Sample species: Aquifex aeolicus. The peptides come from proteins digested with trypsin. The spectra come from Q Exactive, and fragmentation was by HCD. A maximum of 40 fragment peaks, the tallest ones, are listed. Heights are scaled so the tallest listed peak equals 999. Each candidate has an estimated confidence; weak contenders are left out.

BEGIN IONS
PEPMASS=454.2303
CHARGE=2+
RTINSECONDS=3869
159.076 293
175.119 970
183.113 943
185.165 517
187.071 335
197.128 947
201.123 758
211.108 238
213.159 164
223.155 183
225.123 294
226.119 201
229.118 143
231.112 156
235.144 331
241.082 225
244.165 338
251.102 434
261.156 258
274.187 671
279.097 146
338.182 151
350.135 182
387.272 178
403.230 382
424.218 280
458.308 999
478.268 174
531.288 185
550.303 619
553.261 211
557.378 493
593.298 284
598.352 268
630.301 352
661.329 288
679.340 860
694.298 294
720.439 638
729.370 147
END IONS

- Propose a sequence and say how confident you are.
  EVEFEVR [very high]

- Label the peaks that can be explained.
  175.119 y1, 274.187 y2, 403.230 y3, 550.303 y4, 679.340 y5, 229.118 b2, 661.329 y5-H2O, 211.108 b2-H2O, 201.123 a2

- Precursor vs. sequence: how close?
  theoretical_mz=454.2296; error=+1.5 ppm.